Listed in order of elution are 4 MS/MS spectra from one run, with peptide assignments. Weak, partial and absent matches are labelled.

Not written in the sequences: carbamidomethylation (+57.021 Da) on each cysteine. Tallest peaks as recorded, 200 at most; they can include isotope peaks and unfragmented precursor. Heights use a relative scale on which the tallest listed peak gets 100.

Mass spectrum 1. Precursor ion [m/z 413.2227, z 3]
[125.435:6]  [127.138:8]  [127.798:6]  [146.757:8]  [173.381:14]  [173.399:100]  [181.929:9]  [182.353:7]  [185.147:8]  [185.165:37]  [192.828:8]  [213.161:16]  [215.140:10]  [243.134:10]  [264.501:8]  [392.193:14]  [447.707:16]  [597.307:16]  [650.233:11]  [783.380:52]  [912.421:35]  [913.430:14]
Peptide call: IVIEGEGQ(deam)VRH (0.80)
Peaks accounted for: a(2) (185.165), b(2) (213.161), internal-IE-CO (215.140), internal-IE (243.134), y(7)++ (392.193), y(8)-H2O++ (447.707), y(5) (597.307), y(7) (783.380), y(8) (912.421), y(8) M+1 (913.430)

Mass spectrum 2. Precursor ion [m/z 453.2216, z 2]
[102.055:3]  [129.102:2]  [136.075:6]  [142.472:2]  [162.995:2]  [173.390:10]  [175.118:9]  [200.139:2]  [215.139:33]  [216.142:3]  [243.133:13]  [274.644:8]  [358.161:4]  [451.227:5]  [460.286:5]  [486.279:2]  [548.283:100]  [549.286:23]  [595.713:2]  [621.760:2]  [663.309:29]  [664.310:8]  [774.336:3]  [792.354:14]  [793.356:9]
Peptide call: LEDPFER (0.99)
Mods: none; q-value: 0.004; Specificity: one end was not made by the enzyme
Peaks accounted for: E immonium (102.055), y(1) (175.118), a(2) (215.139), a(2) M+1 (216.142), b(2) (243.133), y(4)++ (274.644), b(3) (358.161), y(3) (451.227), y(4) (548.283), y(4) M+1 (549.286), y(5) (663.309), y(5) M+1 (664.310), y(6)-H2O (774.336), y(6) (792.354), y(6) M+1 (793.356)

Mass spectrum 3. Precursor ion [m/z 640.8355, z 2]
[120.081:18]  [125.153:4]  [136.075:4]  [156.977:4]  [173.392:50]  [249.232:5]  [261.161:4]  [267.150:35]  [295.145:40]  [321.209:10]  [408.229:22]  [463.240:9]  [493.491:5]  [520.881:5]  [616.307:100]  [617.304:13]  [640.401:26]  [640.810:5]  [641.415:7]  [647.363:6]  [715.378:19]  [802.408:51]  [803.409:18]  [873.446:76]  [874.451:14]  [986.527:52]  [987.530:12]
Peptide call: FFLASVPSQ(deam)QR (0.55); else FFLASVPSQQ(deam)R (0.40)
Peaks accounted for for the first candidate: F immonium (120.081), internal-FL (261.161), a(2) (267.150), b(2) (295.145), b(3) (408.229), y(5) (616.307), b(6)-H2O (647.363), y(6) (715.378), y(7) (802.408), y(7) M+1 (803.409), y(8) (873.446), y(8) M+1 (874.451), y(9) (986.527), y(9) M+1 (987.530)

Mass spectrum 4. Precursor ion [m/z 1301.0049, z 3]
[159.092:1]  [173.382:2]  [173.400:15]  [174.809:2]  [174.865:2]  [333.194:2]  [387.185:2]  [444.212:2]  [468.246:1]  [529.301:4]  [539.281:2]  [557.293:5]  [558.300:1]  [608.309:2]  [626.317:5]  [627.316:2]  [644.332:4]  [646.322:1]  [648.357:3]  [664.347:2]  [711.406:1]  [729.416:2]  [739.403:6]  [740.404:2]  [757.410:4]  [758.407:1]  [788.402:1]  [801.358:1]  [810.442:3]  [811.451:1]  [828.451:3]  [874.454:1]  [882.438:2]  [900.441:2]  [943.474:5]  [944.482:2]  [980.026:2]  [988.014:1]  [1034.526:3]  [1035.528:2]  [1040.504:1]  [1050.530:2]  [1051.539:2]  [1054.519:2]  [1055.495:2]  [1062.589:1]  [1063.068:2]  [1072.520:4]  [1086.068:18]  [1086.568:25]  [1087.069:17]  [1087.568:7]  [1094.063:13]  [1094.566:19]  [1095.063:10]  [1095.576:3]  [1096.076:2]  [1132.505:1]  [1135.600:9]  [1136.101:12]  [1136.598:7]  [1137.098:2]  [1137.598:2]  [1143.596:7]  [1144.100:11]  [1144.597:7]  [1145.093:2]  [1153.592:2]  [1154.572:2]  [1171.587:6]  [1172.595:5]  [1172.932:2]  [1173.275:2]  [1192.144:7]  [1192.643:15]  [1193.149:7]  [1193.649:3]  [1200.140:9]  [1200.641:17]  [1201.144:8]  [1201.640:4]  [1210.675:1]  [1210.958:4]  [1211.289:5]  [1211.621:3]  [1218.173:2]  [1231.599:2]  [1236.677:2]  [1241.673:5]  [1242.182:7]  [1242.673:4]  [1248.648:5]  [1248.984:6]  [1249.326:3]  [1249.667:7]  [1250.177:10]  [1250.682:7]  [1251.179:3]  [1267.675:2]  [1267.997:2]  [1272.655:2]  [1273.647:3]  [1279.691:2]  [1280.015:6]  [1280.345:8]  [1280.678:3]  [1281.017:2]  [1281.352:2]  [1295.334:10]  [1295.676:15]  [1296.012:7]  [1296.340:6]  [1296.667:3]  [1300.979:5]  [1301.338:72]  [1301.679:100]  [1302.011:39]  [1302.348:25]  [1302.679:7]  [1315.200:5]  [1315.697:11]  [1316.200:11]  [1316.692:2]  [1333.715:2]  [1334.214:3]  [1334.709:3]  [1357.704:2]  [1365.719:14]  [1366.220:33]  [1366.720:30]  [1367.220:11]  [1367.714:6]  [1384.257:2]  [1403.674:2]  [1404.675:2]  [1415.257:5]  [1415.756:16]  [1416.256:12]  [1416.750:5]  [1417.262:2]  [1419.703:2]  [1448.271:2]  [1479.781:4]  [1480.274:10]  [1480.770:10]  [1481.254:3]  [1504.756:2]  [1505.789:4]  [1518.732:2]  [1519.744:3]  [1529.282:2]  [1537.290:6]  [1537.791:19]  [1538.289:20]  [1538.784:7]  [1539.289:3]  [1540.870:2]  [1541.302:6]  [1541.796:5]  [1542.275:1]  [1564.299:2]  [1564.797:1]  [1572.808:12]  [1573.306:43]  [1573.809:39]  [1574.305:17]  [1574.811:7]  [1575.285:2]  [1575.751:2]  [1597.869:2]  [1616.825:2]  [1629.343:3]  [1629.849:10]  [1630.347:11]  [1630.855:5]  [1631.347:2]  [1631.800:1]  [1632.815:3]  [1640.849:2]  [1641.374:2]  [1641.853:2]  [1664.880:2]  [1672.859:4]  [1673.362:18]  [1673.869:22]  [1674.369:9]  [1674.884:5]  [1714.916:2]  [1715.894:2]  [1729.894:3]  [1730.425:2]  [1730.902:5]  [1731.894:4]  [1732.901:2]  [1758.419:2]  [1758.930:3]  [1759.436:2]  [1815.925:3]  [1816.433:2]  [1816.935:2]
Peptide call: TGIN(deam)GLSIADEVTMVIVPDLVTAATRPDGTIDLAM(ox)WK (0.60); else TGIN(deam)GLSIADEVTM(ox)VIVPDLVTAATRPDGTIDLAMWK (0.30)
Peaks accounted for for the first candidate: W immonium (159.092), y(2) (333.194), b(4) (387.185), b(5) (444.212), a(6) (529.301), b(6)-H2O (539.281), b(6) (557.293), b(6) M+1 (558.300), b(7)-H2O (626.317), b(7)-H2O M+1 (627.316), b(7) (644.332), y(5) (664.347), a(8) (729.416), b(8)-H2O (739.403), b(8)-H2O M+1 (740.404), b(8) (757.410), b(8) M+1 (758.407), b(9)-H2O (810.442), b(9)-H2O M+1 (811.451), b(9) (828.451), y(7)-H2O (874.454), b(10) (943.474), b(10) M+1 (944.482), y(18)++ (988.014), y(9) (1050.530), y(9) M+1 (1051.539), b(11)-H2O (1054.519), b(11)-NH3 (1055.495), b(11) (1072.520), y(20)++ (1094.063), y(20)++ M+1 (1094.566), y(20)++ M+2 (1095.063), y(21)++ (1143.596), y(21)++ M+1 (1144.100), y(21)++ M+2 (1144.597), y(21)++ M+3 (1145.093), b(12)-H2O (1153.592), b(12)-NH3 (1154.572), b(12) (1171.587), b(12) M+1 (1172.595), y(22)++ (1200.140), y(22)++ M+1 (1200.641), y(22)++ M+2 (1201.144), y(22)++ M+3 (1201.640), y(23)++ (1249.667), y(23)++ M+1 (1250.177), y(23)++ M+2 (1250.682), y(23)++ M+3 (1251.179), b(13) (1272.655), prec-NH3+++ (1295.334), prec-NH3+++ M+1 (1295.676), prec-NH3+++ M+2 (1296.012), prec-NH3+++ M+3 (1296.340), y(24)++ (1315.200), y(24)++ M+1 (1315.697), y(24)++ M+2 (1316.200), y(24)++ M+3 (1316.692), y(25)-CH4SO++ (1333.715), y(25)-CH4SO++ M+1 (1334.214), y(25)-CH4SO++ M+2 (1334.709), y(25)++ (1365.719), y(25)++ M+1 (1366.220), y(25)++ M+2 (1366.720), y(25)++ M+3 (1367.220), b(14) (1403.674), b(14) M+1 (1404.675), y(26)++ (1415.257), y(26)++ M+1 (1415.756), y(26)++ M+2 (1416.256), y(26)++ M+3 (1416.750), y(27)++ (1479.781), y(27)++ M+1 (1480.274), y(27)++ M+2 (1480.770), y(13) (1519.744), y(28)++ (1537.290), y(28)++ M+1 (1537.791), y(28)++ M+2 (1538.289), y(28)++ M+3 (1538.784), y(29)-NH3++ (1564.299), y(29)-NH3++ M+1 (1564.797), y(29)++ (1572.808), y(29)++ M+1 (1573.306), y(29)++ M+2 (1573.809), y(29)++ M+3 (1574.305), y(30)++ (1629.343), y(31)++ (1672.859), b(17) (1714.916)

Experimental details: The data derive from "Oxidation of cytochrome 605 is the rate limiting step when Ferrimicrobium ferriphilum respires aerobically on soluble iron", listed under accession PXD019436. Organism: Ferrimicrobium acidiphilum DSM 19497. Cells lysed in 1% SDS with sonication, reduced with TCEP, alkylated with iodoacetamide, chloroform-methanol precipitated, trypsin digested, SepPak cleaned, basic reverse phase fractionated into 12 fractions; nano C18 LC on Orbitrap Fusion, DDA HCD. Sample conditions: run type: fraction series; strain: DSM 19497; material: cells; fraction: basic reverse phase fraction 03. The proteins were cleaved with trypsin. Acquisition: HCD on Orbitrap Fusion.